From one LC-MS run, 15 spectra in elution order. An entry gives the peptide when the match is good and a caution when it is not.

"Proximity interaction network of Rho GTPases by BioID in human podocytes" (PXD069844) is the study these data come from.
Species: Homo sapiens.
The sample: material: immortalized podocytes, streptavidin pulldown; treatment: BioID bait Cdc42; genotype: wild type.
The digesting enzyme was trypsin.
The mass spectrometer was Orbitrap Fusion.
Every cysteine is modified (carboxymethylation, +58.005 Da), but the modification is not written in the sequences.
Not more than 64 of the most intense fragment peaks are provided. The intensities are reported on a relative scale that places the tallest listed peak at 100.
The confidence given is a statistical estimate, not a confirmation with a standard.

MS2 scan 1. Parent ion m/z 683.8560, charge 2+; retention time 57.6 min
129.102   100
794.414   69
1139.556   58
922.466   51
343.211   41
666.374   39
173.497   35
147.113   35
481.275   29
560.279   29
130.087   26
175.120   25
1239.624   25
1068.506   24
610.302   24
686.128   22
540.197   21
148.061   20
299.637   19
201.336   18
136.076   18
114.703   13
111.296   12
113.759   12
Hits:
  KVACIGAWHPAR (90%)
Elemental formula: C61H95N19O15S; Backbone bonds with an ion: 5 of 11; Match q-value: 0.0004; Order not fixed by the main ion series: K1-V2, C4-I5, G6-H9, P10-A11
Matched peaks:
  175.120 y(1)
  343.211 y(3)
  794.414 y(7)
  1068.506 y(9)
  1139.556 y(10)

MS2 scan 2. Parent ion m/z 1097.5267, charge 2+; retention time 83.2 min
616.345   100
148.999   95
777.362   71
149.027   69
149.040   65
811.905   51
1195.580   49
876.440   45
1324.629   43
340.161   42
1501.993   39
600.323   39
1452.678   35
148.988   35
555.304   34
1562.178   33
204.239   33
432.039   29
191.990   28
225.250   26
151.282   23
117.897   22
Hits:
  ANATVDGLEQGYVVCPSEKR (90%)
Elemental formula: C92H148N26O34S; Backbone bonds with an ion: 6 of 19; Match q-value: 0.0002; Order not fixed by the main ion series: A1-D6, G7-L8, E9-Q10, G11-V13, P16-R20
Matched peaks:
  616.345 y(5)
  777.362 y(6)
  876.440 y(7)
  1195.580 y(10)
  1452.678 y(12)
  811.905 y(14)++
  340.161 b(4)-H2O

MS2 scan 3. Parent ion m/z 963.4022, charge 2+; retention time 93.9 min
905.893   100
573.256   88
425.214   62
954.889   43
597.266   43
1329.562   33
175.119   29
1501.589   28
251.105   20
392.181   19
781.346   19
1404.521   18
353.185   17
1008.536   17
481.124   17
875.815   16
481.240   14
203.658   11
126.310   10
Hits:
  DYLLCDYNRDGDSYR (90%)
Elemental formula: C81H116N22O31S; Backbone bonds with an ion: 6 of 14; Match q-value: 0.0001; Order not fixed by the main ion series: Y2-L3, L4-D6, Y7-D10, G11-D12, S13-Y14
Matched peaks:
  175.119 y(1)
  425.214 y(3)
  597.266 y(5)
  573.256 y(9)++
  905.893 y(14)++
  392.181 b(3)
  1329.562 b(10)
  1501.589 b(12)
  1404.521 y(11)-NH3
  251.105 a(2)
  954.889 precursor-NH3++

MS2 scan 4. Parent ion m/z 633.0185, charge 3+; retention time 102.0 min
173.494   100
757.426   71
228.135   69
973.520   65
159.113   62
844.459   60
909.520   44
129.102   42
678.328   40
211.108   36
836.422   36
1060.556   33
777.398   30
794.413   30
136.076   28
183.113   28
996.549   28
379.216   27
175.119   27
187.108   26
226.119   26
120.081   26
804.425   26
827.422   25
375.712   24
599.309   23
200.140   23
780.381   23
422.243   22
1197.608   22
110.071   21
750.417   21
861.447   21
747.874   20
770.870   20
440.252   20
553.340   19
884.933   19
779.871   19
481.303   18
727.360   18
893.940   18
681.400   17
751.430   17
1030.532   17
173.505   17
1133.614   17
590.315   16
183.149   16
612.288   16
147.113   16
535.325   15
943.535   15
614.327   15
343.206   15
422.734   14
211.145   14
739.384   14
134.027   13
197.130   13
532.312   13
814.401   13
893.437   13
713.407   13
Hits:
  SVPAGLTLQSVSPQSLQGK (90%)
Elemental formula: C82H141N23O28; Backbone bonds with an ion: 6 of 18; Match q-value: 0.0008; Order not fixed by the main ion series: S1-V2, P3-S10, P13-Q14, S15-G18
Matched peaks:
  147.113 y(1)
  532.312 y(5)
  757.426 y(7)
  379.216 y(7)++
  844.459 y(8)
  422.734 y(8)++
  943.535 y(9)
  187.108 b(2)
  129.102 y(1)-H2O
  827.422 y(8)-NH3
  159.113 a(2)
Probably mixed in: LNLSCIHSPVVNELM[Oxidation]R, charge 3, m/z 633.65; its peaks: y(1) 175.119, b(2) 228.135, y(5) 678.328, y(6) 777.398, y(8) 973.520, y(9) 1060.556, y(10) 1197.608

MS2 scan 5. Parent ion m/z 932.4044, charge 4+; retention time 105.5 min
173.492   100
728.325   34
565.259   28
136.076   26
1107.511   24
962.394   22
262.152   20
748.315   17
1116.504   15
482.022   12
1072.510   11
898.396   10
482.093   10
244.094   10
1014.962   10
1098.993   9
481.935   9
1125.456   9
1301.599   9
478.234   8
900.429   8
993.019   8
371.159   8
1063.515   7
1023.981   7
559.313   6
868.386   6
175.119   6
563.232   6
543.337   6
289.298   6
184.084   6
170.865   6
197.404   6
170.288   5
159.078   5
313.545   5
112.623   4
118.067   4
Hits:
  ADGATSDDLDLHDDRLSYLSAPGSEYSM[Oxidation]YSTDSR (90%)
Elemental formula: C154H232N42O64S; Backbone bonds with an ion: 9 of 33; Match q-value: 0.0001; Order not fixed by the main ion series: A1-G3, A4-A21, P22-E25, S27-M28, T31-D32
Matched peaks:
  175.119 y(1)
  262.152 y(2)
  478.234 y(4)
  565.259 y(5)
  728.325 y(6)
  962.394 y(8)
  1125.456 y(9)
  563.232 y(9)++
  748.315 y(13)++
  244.094 b(3)
  1116.504 b(21)++
  1301.599 b(25)++
  898.396 y(8)-CH4SO
  1107.511 b(21)-H2O++
  159.078 a(2)
  371.159 int(PGSE)
  136.076 imm(Y)

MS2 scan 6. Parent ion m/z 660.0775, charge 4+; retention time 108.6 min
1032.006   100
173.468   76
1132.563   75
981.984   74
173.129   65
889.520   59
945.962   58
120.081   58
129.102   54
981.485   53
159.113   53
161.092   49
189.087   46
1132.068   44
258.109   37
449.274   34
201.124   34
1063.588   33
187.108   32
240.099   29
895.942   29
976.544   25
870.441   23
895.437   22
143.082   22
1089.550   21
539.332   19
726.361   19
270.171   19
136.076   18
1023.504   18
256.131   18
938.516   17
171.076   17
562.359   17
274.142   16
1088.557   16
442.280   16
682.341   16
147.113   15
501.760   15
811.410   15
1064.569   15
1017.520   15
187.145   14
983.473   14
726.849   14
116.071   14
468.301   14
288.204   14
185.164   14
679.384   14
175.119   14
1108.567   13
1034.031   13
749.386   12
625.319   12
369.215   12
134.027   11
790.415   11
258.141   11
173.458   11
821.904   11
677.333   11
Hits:
  TSSVSLTATFRPQEDFCFLSSKK (99%)
Elemental formula: C116H181N29O39S; Backbone bonds with an ion: 13 of 22; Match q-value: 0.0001; Order not fixed by the main ion series: T1-S2, S3-V4, R11-D15, C17-F18, S20-K22
Matched peaks:
  147.113 y(1)
  449.274 y(4)
  562.359 y(5)
  870.441 y(7)
  1017.520 y(8)
  821.904 y(13)++
  895.437 y(14)++
  945.962 y(15)++
  981.485 y(16)++
  1032.006 y(17)++
  1088.557 y(18)++
  1132.068 y(19)++
  189.087 b(2)
  129.102 y(1)-H2O
  1023.504 y(17)-NH3++
  171.076 b(2)-H2O
  258.109 b(3)-H2O
  161.092 a(2)
  256.131 int(SSV-H2O)
  274.142 int(SSV)
  120.081 imm(F)
  895.942 y(14)++ 13C
  981.984 y(16)++ 13C
  1132.563 y(19)++ 13C

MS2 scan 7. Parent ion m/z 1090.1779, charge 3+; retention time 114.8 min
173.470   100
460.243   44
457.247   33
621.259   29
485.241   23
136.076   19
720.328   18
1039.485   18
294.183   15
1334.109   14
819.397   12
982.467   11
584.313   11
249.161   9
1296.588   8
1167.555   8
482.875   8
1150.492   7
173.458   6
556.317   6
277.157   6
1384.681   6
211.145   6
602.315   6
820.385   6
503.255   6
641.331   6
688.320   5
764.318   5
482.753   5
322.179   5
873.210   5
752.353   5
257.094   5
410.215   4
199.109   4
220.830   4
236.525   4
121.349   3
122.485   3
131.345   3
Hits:
  EPLYVGVDDDKANATVDGLEQGYVVCPSEK (90%)
Elemental formula: C141H218N34O53S; Backbone bonds with an ion: 10 of 29; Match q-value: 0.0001; Order not fixed by the main ion series: E1-Y4, G6-L19, P27-K30
Matched peaks:
  460.243 y(4)
  621.259 y(5)
  720.328 y(6)
  819.397 y(7)
  982.467 y(8)
  1039.485 y(9)
  1167.555 y(10)
  1296.588 y(11)
  1334.109 y(25)++
  503.255 b(4)
  602.315 b(5)
  322.179 b(3)-H2O
  485.241 b(4)-H2O
  584.313 b(5)-H2O
  641.331 b(6)-H2O
  199.109 a(2)
  211.145 int(PL)
  249.161 int(LY-CO)
  277.157 int(LY)
  136.076 imm(Y)

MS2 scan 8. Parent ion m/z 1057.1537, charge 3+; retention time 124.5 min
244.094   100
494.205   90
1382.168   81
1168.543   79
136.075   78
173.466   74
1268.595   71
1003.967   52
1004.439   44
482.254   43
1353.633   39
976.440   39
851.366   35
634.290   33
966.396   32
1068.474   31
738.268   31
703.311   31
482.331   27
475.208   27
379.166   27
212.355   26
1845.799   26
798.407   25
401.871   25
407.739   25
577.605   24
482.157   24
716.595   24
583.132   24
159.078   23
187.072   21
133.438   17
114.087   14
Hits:
  DAGYGGLSLSIEGPSKVDINTEDLEDGTCR (90%)
Elemental formula: C131H209N35O54S; Backbone bonds with an ion: 12 of 29; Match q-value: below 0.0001; Order not fixed by the main ion series: D1-A2, G6-L7, S8-L9, S10-I11, G13-E22, E25-D26, G27-R30
Matched peaks:
  494.205 y(4)
  738.268 y(6)
  851.366 y(7)
  966.396 y(8)
  1003.967 y(18)++
  1068.474 y(19)++
  1168.543 y(21)++
  1268.595 y(23)++
  1353.633 y(25)++
  1382.168 y(26)++
  187.072 b(2)
  244.094 b(3)
  634.290 b(7)
  703.311 b(8)-H2O
  159.078 a(2)
  136.075 imm(Y)

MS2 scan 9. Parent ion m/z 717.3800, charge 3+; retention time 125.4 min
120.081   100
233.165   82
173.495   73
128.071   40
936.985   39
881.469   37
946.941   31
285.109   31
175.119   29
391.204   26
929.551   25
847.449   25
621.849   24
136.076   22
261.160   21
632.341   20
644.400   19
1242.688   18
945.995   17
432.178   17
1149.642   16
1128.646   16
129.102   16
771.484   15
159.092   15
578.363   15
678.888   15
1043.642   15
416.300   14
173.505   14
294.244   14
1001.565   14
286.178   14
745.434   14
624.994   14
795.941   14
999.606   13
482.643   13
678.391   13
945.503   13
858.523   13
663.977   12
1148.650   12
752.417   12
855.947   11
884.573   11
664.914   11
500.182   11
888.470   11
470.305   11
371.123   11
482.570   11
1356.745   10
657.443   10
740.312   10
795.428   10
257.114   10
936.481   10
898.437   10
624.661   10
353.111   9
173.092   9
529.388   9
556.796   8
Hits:
  FLQGDSFLNEDLNQLIKR (99%)
Elemental formula: C96H152N26O30; Backbone bonds with an ion: 13 of 17; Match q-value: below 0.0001; Order not fixed by the main ion series: F1-L2, G4-D5, S6-F7, I16-K17
Matched peaks:
  175.119 y(1)
  416.300 y(3)
  529.388 y(4)
  657.443 y(5)
  771.484 y(6)
  884.573 y(7)
  999.606 y(8)
  1128.646 y(9)
  1242.688 y(10)
  621.849 y(10)++
  678.391 y(11)++
  795.428 y(13)++
  881.469 y(15)++
  945.503 y(16)++
  261.160 b(2)
  936.481 y(16)-H2O++
  936.985 y(16)-NH3++
  233.165 a(2)
  120.081 imm(F)
  678.888 y(11)++ 13C

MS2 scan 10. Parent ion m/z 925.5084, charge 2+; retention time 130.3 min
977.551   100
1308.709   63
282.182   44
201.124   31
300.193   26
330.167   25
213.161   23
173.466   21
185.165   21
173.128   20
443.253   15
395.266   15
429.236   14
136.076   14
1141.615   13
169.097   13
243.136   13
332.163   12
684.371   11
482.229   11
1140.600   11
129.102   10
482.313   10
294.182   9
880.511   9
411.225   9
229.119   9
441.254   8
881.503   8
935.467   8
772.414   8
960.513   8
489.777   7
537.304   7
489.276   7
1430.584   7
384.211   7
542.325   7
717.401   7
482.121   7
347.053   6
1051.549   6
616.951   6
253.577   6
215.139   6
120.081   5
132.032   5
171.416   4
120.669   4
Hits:
  IVSLEPAYPPVFYLNK (90%)
Elemental formula: C91H136N18O23; Backbone bonds with an ion: 7 of 15; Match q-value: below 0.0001; Order not fixed by the main ion series: I1-V2, L4-E5, P6-A7, P9-V11, Y13-K16
Matched peaks:
  537.304 y(4)
  684.371 y(5)
  977.551 y(8)
  489.276 y(8)++
  1140.600 y(9)
  1308.709 y(11)
  213.161 b(2)
  300.193 b(3)
  542.325 b(5)
  129.102 y(1)-H2O
  960.513 y(8)-NH3
  282.182 b(3)-H2O
  395.266 b(4)-H2O
  185.165 a(2)
  169.097 int(PA)
  173.128 int(SL-CO)
  201.124 int(SL)
  215.139 int(LE-CO)
  243.136 int(LE)
  294.182 int(PPV)
  330.167 int(SLE)
  332.163 int(PAY)
  411.225 int(LEPA)
  429.236 int(VSLE)
  441.254 int(PPVF)
  717.401 int(PPVFYL)
  120.081 imm(F)
  136.076 imm(Y)
  489.777 y(8)++ 13C

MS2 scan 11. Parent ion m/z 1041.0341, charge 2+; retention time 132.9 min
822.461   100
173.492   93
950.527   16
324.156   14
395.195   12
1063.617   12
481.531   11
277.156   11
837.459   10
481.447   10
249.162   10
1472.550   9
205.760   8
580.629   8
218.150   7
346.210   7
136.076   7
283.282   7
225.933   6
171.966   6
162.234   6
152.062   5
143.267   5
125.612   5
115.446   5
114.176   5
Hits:
  IYCPPEASVLLASYAVQAK (90%)
Elemental formula: C95H149N21O29S; Backbone bonds with an ion: 7 of 18; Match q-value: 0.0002; Order not fixed by the main ion series: I1-Y2, P4-V9, A12-V16, A18-K19
Matched peaks:
  218.150 y(2)
  346.210 y(3)
  837.459 y(8)
  950.527 y(9)
  1063.617 y(10)
  822.461 y(16)++
  277.156 b(2)
  249.162 a(2)
  324.156 int(PPE)
  395.195 int(PPEA)
  136.076 imm(Y)

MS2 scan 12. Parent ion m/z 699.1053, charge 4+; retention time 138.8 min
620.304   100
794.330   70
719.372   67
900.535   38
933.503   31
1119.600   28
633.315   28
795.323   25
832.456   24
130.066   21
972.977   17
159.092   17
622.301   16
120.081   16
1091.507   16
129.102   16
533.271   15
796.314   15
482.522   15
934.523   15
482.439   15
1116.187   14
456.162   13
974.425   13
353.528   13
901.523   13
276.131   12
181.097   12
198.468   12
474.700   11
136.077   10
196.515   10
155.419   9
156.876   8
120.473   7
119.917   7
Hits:
  RNQSFCPTVNLDKLWTLVSEQTR (90%)
Elemental formula: C121H193N35O39S; Backbone bonds with an ion: 8 of 22; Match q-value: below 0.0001; Order not fixed by the main ion series: R1-F5, P7-V9, N10-W15, E20-R23
Matched peaks:
  533.271 y(4)
  620.304 y(5)
  719.372 y(6)
  832.456 y(7)
  933.503 y(8)
  633.315 b(5)
  794.330 b(6)
  1091.507 b(9)
  974.425 b(8)-H2O
  972.977 b(16)-NH3++
  120.081 imm(F)
  159.092 imm(W)

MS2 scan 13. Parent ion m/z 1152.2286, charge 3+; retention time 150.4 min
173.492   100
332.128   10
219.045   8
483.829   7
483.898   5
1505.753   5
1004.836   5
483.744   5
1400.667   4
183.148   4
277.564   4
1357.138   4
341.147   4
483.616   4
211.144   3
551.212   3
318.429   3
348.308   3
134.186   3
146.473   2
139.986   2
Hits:
  CGLLPISPEALSLGEVAYHDYHGILVDEEEK (60%)
Matched peaks:
  1357.138 y(24)++
  1400.667 y(25)++
  1505.753 y(27)++
  219.045 b(2)
  332.128 b(3)

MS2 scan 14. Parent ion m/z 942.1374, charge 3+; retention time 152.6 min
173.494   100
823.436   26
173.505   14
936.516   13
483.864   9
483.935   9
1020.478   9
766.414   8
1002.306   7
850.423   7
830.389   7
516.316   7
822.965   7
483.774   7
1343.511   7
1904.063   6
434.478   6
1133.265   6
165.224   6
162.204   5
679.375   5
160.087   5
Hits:
  EGILSDEIYCPPETAVLLGSYAVQAK (60%)
Matched peaks:
  516.316 y(5)
  679.375 y(6)
  766.414 y(7)
  823.436 y(8)
  936.516 y(9)
  1020.478 b(9)

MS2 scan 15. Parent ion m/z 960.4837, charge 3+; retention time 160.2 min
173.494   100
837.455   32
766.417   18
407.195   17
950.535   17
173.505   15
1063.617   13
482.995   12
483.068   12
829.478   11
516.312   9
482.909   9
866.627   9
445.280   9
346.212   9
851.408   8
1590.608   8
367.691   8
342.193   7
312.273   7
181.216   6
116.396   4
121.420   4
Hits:
  EAILNDEIYCPPETAVLLASYAVQAK (90%)
Elemental formula: C129H203N29O43S; Backbone bonds with an ion: 8 of 25; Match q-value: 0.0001; Order not fixed by the main ion series: E1-C10, P11-V16, S20-Y21, Q24-K26
Matched peaks:
  346.212 y(3)
  445.280 y(4)
  516.312 y(5)
  766.417 y(7)
  837.455 y(8)
  950.535 y(9)
  1063.617 y(10)
  829.478 y(16)++